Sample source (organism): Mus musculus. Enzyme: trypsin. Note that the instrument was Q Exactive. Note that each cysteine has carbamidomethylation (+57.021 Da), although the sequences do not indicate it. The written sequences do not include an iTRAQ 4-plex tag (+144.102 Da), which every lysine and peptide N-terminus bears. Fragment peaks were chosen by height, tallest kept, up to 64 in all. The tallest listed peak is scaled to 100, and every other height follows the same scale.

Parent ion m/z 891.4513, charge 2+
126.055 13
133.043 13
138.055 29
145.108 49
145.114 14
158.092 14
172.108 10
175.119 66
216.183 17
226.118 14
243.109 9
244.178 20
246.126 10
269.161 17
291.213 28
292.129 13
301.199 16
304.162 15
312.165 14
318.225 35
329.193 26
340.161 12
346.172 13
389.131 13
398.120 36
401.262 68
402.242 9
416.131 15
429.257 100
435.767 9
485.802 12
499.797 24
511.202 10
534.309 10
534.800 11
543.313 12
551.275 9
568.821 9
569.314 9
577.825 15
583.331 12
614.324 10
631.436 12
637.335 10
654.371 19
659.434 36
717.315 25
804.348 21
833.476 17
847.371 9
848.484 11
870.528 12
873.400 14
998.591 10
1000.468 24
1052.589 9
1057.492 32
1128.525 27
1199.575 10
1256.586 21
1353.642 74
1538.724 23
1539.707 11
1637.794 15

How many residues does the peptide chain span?
The peptide is 17 residues long.

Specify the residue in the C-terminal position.
That is arginine (R).

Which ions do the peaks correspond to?
ion	m/z
y1 +R	175.119
y3 +PG	329.193
y6 +PMC	717.315
y7 +S	804.348
y9 +PV	1000.468
y10 +G	1057.492
y11 +A	1128.525
y12 +A	1199.575
y13 +G	1256.586
y14 +P	1353.642
y16 +GQ	1538.724
b1 +V	244.178
b2 +G	301.199
b3 +Q	429.257
b5 +PG	583.331
b6 +A	654.371
y1-17	158.092
y3-17	312.165
a1	216.183
a3	401.262
int QP	226.118
int GQPG	340.161
int PMC	389.131
immonium C(cam)	133.043
whole tag	145.108

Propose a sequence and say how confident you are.
  VGQPGAAGPVSPMCPGR | 0.99

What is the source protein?
Alpha-2-HS-glycoprotein (Ahsg, P29699), residues 323 to 339.

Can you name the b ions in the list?
b1, b2, b3, b5 and b6.

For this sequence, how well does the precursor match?
The error is +2.6 ppm relative to the theoretical m/z of 891.4490.